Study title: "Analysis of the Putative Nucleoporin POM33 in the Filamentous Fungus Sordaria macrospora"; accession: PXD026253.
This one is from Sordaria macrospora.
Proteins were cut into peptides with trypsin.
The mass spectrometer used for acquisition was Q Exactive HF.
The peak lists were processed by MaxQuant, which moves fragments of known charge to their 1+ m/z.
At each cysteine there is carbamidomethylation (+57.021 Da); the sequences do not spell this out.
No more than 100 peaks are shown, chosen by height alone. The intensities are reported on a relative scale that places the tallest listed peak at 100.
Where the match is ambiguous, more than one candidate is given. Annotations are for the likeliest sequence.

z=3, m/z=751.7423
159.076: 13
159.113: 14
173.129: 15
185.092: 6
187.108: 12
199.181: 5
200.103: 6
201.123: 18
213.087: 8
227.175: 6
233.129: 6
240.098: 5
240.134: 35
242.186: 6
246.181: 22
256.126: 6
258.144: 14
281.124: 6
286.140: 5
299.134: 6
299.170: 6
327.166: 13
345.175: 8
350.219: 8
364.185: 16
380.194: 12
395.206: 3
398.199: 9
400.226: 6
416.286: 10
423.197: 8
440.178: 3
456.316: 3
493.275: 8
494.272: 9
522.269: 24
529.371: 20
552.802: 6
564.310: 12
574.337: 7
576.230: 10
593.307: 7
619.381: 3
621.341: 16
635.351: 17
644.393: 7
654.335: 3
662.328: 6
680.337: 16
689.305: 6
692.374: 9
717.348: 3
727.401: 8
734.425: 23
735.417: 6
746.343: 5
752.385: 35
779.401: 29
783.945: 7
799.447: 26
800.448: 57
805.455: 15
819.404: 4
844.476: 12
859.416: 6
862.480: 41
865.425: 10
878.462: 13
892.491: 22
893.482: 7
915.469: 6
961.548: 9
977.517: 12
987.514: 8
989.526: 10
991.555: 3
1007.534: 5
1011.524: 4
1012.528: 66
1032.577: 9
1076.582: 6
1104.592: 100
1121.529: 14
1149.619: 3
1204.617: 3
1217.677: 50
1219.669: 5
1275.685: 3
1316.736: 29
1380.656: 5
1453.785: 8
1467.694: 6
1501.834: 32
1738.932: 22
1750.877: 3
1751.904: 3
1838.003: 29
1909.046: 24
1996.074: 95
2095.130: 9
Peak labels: 246.181 is y2 | 416.286 is y4 | 529.371 is y5 | 644.393 is y6 | 844.476 is y8 | 1007.534 is y9 | 1104.592 is y10 | 552.802 is y10^2+ | 1217.677 is y11 | 1316.736 is y12 | 1453.785 is y13 | 727.401 is y13^2+ | 783.945 is y14^2+ | 1738.932 is y16 | 1838.003 is y17 | 1909.046 is y18 | 1996.074 is y19 | 2095.130 is y20 | 159.076 is b2 | 258.144 is b3 | 345.175 is b4 | 1149.619 is b12 | 989.526 is y9-H2O | 240.134 is b3-H2O | 327.166 is b4-H2O | 398.199 is b5-H2O | 159.113 is int(SV-CO) | 187.108 is int(SV) | 242.186 is int(LK) | 286.140 is int(GDL) | 350.219 is int(LHV) | 423.197 is int(GDLH) | 576.230 is int(PYAED)
Rank 1: ASVSAVGDLHVLPYAEDLGLKV (confidence 0.99)
Mass error: -0.1 ppm | Matched intensity: 45% | Bond coverage: 16 of 21 | From protein: Cytochrome b-c1 complex subunit 2, mitochondrial (SMACR_07797, A0A8S8ZML6) | Protein positions: 423-444 | Species: Sordaria macrospora | Residues whose order the peaks leave open: A1-S2, G7-D8, A15-E16, G19-L20, K21-V22